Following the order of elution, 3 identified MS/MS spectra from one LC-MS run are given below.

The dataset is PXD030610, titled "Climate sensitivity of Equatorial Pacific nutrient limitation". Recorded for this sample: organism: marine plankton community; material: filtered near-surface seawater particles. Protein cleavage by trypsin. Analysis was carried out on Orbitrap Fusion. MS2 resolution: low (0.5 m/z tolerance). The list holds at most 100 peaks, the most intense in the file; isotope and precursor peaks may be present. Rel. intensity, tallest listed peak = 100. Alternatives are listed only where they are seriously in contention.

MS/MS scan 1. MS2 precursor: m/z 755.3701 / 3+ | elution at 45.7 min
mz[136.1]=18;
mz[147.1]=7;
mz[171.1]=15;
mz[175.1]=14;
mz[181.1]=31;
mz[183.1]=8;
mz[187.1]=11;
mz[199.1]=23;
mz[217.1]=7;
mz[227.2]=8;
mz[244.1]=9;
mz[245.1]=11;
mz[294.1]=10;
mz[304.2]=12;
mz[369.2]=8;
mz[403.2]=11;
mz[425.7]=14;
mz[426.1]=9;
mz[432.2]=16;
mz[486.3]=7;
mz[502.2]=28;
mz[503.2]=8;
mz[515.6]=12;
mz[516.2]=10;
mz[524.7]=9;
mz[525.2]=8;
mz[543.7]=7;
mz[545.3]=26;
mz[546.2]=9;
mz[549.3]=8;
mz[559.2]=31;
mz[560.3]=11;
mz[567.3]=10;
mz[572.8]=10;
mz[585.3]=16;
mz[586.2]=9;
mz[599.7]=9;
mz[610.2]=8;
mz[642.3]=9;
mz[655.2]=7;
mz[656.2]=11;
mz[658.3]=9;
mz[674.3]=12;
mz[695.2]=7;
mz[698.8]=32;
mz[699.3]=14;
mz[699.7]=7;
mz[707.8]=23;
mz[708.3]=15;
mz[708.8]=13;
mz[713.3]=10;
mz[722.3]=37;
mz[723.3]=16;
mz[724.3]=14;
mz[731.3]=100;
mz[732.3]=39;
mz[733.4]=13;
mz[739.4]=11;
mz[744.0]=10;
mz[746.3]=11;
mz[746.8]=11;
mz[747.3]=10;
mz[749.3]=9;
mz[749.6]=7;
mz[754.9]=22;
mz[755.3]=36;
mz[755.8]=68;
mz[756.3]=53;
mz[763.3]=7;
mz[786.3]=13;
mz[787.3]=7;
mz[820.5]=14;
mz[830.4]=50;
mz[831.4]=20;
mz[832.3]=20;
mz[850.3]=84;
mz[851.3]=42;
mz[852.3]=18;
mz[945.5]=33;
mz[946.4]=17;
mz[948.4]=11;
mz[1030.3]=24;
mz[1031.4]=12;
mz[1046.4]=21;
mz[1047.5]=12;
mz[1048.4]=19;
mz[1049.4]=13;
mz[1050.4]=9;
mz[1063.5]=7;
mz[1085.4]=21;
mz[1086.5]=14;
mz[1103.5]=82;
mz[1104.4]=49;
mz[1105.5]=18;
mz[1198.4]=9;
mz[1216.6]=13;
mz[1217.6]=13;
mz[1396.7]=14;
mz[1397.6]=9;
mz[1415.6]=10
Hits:
1) M(ox)PSAVGYQPTLGTDVGELQER - 98%
Modifications: oxidation on M1; Order not fixed by the main ion series: M1-P2, S3-A4, P9-T10
Ions assigned: y1 175.1 | y2 304.2 | y3 432.2 | y4 545.3 | y5 674.3 | y6 731.3 | y7 830.4 | y8 945.5 | y9 1046.4 | y10 1103.5 | y11 1216.6 | y13 2+ 707.8 | b2 245.1 | b4 403.2 | b5 502.2 | b6 559.2 | b7 722.3 | b8 850.3 | b10 1048.4 | b10 2+ 524.7 | b12 2+ 610.2 | y6-H2O 713.3 | y13-H2O 2+ 698.8 | parent-H2O 3+ 749.3 | Imm-Y 136.1 | b5 M+1 503.2 | y4 M+1 546.2 | b6 M+1 560.3 | b7 M+1 723.3 | y6 M+1 732.3 | y7 M+1 831.4 | b8 M+1 851.3 | y8 M+1 946.4 | y9 M+1 1047.5 | b10 M+1 1049.4 | y10 M+1 1104.4

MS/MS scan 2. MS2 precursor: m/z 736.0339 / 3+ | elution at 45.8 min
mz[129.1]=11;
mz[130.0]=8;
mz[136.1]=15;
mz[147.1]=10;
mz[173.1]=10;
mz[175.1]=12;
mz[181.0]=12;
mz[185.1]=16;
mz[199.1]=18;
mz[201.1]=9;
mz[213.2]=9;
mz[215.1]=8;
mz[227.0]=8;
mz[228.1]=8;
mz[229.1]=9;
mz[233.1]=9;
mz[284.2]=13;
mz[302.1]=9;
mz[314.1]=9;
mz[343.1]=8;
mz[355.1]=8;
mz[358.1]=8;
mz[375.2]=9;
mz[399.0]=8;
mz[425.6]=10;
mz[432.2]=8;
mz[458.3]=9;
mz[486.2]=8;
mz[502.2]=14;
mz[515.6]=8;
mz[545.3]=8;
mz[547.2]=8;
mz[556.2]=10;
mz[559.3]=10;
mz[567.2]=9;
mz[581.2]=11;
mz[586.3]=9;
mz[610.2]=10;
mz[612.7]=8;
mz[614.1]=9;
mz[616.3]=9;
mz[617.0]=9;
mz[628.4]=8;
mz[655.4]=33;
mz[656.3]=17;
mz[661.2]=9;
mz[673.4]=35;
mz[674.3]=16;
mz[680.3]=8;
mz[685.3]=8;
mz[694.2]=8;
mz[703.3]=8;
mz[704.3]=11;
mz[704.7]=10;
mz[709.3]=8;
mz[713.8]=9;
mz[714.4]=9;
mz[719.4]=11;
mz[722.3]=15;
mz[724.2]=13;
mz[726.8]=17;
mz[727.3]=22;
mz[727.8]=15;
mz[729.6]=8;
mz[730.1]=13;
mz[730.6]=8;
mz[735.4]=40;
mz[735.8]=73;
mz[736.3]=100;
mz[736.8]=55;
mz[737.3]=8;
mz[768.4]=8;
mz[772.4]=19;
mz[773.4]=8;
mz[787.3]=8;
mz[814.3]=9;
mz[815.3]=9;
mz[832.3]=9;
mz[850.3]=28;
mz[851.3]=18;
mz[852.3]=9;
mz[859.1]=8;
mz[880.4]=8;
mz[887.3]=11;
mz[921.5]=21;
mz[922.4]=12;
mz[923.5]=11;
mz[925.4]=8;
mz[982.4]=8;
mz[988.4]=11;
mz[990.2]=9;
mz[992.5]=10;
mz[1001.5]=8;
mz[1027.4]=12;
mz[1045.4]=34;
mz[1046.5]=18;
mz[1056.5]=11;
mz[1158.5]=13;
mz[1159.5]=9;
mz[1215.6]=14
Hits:
1) M(ox)PSAVGYQPTLGTDVGALQER - 99%
Modifications: oxidation on M1; Order not fixed by the main ion series: M1-V5, P9-T10, Q19-E20
Ions assigned: y1 175.1 | y3 432.2 | y4 545.3 | y5 616.3 | y6 673.4 | y7 772.4 | y8 887.3 | y9 988.4 | y10 1045.4 | y11 1158.5 | b5 502.2 | b6 559.3 | b7 722.3 | b8 850.3 | b11 2+ 581.2 | b12 2+ 610.2 | b2-H2O 227.0 | b7-H2O 704.3 | b8-H2O 832.3 | b10-H2O 2+ 515.6 | parent-H2O 3+ 730.1 | Imm-Y 136.1 | y6 M+1 674.3 | y7 M+1 773.4 | b8 M+1 851.3 | y10 M+1 1046.5 | y11 M+1 1159.5

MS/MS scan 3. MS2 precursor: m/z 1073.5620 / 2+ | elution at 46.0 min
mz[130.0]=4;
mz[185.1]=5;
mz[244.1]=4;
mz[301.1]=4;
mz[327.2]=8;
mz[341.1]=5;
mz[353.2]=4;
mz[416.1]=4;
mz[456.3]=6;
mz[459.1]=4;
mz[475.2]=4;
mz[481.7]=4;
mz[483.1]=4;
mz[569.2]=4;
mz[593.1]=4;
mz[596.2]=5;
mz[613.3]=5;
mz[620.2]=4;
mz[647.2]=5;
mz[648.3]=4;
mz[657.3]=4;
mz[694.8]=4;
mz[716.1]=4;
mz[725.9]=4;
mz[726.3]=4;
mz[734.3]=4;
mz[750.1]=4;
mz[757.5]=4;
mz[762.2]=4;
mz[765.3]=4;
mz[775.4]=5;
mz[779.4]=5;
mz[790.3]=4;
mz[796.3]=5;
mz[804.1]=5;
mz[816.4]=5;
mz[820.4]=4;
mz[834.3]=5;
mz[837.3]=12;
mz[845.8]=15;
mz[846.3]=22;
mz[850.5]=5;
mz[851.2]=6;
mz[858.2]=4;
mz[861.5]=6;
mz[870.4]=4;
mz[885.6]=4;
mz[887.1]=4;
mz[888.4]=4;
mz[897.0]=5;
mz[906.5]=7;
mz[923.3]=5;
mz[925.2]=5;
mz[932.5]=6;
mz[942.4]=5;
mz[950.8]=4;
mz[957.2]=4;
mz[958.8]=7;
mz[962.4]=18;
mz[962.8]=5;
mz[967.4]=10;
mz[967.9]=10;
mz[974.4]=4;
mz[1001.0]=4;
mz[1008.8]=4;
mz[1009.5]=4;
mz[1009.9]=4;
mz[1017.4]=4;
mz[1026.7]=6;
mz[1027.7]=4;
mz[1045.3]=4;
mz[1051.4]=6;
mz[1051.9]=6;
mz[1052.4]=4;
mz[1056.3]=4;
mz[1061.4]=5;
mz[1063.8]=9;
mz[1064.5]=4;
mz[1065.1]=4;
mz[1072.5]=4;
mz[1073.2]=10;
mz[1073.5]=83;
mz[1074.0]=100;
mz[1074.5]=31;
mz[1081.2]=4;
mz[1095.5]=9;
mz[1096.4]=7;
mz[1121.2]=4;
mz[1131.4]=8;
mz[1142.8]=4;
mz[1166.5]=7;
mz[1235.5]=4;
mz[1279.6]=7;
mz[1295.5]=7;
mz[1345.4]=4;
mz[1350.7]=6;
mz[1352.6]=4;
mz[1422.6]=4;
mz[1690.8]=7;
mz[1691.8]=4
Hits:
1) IVNEPTAAALAYGLDKENEK - 99%
Modifications: none; Order not fixed by the main ion series: I1-V2, P5-A8, G13-L14, K16-K20
Ions assigned: y5 647.2 | y6 762.2 | y8 932.5 | y9 1095.5 | y10 1166.5 | y11 1279.6 | y12 1350.7 | y16 1690.8 | y16 2+ 846.3 | y18 2+ 967.4 | b3 327.2 | b4 456.3 | b8 796.3 | b11 1051.4 | b8-NH3 779.4 | b10-H2O 962.4 | a2 185.1 | y16-H2O 2+ or y16-NH3 2+ 837.3 | parent-H2O 2+ 1064.5 | y9 M+1 1096.4 | y16 M+1 1691.8